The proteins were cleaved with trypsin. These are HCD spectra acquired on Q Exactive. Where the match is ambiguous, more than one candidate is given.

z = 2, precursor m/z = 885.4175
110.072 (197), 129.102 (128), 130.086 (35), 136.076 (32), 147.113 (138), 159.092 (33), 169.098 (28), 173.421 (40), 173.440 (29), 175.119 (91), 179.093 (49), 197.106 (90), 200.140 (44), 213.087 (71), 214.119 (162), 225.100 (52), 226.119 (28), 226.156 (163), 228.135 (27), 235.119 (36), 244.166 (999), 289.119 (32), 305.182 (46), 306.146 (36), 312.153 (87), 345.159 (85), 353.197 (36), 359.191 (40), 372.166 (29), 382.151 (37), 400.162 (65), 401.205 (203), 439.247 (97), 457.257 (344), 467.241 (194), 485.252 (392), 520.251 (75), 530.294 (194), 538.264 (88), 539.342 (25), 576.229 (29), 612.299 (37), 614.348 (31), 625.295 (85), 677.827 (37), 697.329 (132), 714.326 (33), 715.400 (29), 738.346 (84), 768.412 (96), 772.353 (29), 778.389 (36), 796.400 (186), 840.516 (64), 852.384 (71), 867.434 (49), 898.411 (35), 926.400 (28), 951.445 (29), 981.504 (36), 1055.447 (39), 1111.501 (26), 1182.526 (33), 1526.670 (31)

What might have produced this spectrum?
* VNMAC(cam)VNHETGVVDPK, 90%

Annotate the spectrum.
| m/z | ion |
|---|---|
| 244.166 | y2+ |
| 110.072 | immonium H |
| 226.156 | y2-H2O+ |
| 214.119 | b2+ |
| 147.113 | y1+ |
| 697.329 | b13-H2O++ |
| 129.102 | y1-H2O+ |
| 312.153 | VDP internal |
| 345.159 | b3+ |
| 359.191 | y3+ |
| 1055.447 | b9+ |
| 677.827 | y12++ |
| 981.504 | y9+ |
| 130.086 | y1-NH3+ |
| 614.348 | y6+ |
| 1526.670 | b14+ |
| 715.400 | y7+ |
| 576.229 | b5+ |
| 926.400 | b8+ |

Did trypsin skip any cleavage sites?
No missed cleavages.